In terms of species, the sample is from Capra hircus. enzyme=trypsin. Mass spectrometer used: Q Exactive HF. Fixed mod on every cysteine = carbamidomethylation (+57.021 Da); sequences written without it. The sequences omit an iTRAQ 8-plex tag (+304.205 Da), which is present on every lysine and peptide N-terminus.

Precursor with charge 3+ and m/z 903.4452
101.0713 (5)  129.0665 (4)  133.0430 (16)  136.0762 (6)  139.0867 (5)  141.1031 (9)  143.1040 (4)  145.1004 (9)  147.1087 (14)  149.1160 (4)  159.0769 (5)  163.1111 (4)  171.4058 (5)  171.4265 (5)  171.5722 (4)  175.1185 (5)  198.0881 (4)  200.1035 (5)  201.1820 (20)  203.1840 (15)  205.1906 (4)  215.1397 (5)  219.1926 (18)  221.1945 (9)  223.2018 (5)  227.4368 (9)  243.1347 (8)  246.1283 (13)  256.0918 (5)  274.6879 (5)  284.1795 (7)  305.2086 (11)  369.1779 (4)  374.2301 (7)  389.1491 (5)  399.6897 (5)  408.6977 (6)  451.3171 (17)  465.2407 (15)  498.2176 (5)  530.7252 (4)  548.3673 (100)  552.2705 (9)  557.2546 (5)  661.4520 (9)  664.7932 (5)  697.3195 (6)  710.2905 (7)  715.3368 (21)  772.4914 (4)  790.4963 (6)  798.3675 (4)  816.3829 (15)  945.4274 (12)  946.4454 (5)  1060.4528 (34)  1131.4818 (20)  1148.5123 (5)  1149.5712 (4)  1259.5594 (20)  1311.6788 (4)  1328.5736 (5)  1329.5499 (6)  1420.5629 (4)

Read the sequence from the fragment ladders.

A neutral mass of 2707.314 Da follows from the precursor at m/z 903.4452 with charge 3+.

y series, C-terminal end first, starting from the mass of water plus a proton (19.018):
y1 451.3171: +432.2993 = K(+304.21)
y2 548.3673: +97.0502 = P
y3 661.4520: +113.0847 = L/I
y4 790.4963: +129.0443 = E
Beyond the last y ion, up to the whole peptide (MH+): 1917.82 = an unassigned stretch

b series read N-terminus first; origin at a proton (1.007):
b1 465.2407: +464.2334 = C(+57.02) with the terminal +304.21
b2 552.2705: +87.0298 = S
b3 715.3368: +163.0663 = Y
b4 816.3829: +101.0461 = T
b5 945.4274: +129.0445 = E
b6 1060.4528: +115.0254 = D
b7 1131.4818: +71.0290 = A
b8 1259.5594: +128.0776 = Q

b 1259.5594 plus y 790.4963 differs from the neutral mass plus two protons by 659.27 = an unassigned stretch

Combined: CSYTEDAQ<gap 659.27>ELPK. These steps give only the mass of each gap. Leu and Ile weigh the same, so both are written L.

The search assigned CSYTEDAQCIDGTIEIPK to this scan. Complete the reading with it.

The gap of 659.27 is C[Carbamidomethyl]IDGTI, calculated 659.295.
Total: 2707.329 Da calculated, 2707.314 Da from the precursor.

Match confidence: 99%
Marked peaks: y2 = 548.3673, b6 = 1060.4528, b3 = 715.3368, b7 = 1131.4818, b8 = 1259.5594, y1 = 451.3171, Imm-C(cam) = 133.0430, b1 = 465.2407, b4 = 816.3829, b5 = 945.4274, intact tag = 305.2086, b2 = 552.2705, y3 = 661.4520, IE internal = 243.1347, y4 = 790.4963, Imm-Y = 136.0762, b3-H2O = 697.3195, y2²⁺ = 274.6879, CID internal = 389.1491, GT internal = 159.0769, TI internal = 215.1397, Imm-Q = 101.0713, AQ internal = 200.1035, b4-H2O = 798.3675, y4-H2O = 772.4914